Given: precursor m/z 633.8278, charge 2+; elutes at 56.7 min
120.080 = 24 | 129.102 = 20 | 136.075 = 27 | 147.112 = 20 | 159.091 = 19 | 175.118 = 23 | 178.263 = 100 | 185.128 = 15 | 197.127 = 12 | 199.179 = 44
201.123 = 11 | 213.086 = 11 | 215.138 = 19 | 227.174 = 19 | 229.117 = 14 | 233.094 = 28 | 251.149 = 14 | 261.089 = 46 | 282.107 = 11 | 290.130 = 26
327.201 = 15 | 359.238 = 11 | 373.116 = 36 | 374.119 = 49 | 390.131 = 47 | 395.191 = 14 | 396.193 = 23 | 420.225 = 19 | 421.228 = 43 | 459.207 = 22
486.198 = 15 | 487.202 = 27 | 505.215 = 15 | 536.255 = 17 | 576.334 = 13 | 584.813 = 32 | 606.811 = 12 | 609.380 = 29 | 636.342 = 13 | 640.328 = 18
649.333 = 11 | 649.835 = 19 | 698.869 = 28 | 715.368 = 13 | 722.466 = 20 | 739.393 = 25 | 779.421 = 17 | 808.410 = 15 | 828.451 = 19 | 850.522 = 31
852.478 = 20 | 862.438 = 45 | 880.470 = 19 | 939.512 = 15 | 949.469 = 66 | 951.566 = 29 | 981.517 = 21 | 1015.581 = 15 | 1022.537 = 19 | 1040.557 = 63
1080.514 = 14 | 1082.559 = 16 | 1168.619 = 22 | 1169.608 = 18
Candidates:
#1 SPTTTALC(cam)LFR (90%)
PTMs: carbamidomethylation on C8
Calculated mass: 1265.6438 Da
Precursor error: -2.2 ppm
Intensity explained: 8%
Bond coverage: 5 of 10
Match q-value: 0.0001
Observed mass: 1265.641 Da
Stretches of unproven order: S1-P2, A6-F10
Assignments:
120.080 = 24 [imm. F] | 129.102 = 20 [?] | 136.075 = 27 [?] | 147.112 = 20 [?] | 159.091 = 19 [?] | 175.118 = 23 [y1] | 178.263 = 100 [?] | 185.128 = 15 [?] | 197.127 = 12 [?] | 199.179 = 44 [?]
201.123 = 11 [?] | 213.086 = 11 [?] | 215.138 = 19 [?] | 227.174 = 19 [?] | 229.117 = 14 [?] | 233.094 = 28 [?] | 251.149 = 14 [?] | 261.089 = 46 [?] | 282.107 = 11 [?] | 290.130 = 26 [?]
327.201 = 15 [?] | 359.238 = 11 [?] | 373.116 = 36 [?] | 374.119 = 49 [?] | 390.131 = 47 [?] | 395.191 = 14 [?] | 396.193 = 23 [?] | 420.225 = 19 [?] | 421.228 = 43 [?] | 459.207 = 22 [?]
486.198 = 15 [?] | 487.202 = 27 [?] | 505.215 = 15 [?] | 536.255 = 17 [?] | 576.334 = 13 [?] | 584.813 = 32 [?] | 606.811 = 12 [?] | 609.380 = 29 [?] | 636.342 = 13 [?] | 640.328 = 18 [?]
649.333 = 11 [?] | 649.835 = 19 [?] | 698.869 = 28 [?] | 715.368 = 13 [?] | 722.466 = 20 [?] | 739.393 = 25 [?] | 779.421 = 17 [y6] | 808.410 = 15 [?] | 828.451 = 19 [?] | 850.522 = 31 [?]
852.478 = 20 [?] | 862.438 = 45 [?] | 880.470 = 19 [y7] | 939.512 = 15 [?] | 949.469 = 66 [?] | 951.566 = 29 [?] | 981.517 = 21 [y8] | 1015.581 = 15 [?] | 1022.537 = 19 [?] | 1040.557 = 63 [?]
1080.514 = 14 [?] | 1082.559 = 16 [y9] | 1168.619 = 22 [?] | 1169.608 = 18 [?]
Probably co-isolated: MEEIVEGC(cam)TGALHILAR, 3+, precursor 633.65. Ions: b2 261.089, y3 359.238, b3 390.131, y5 609.380, y6 722.466, y8 850.522, y9 951.566, y11 1168.619

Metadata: Recorded for this sample: organism: Papio (baboon). The digestion used trypsin. Mass spectrometer: Orbitrap Fusion Lumos. Fragmentation method: HCD.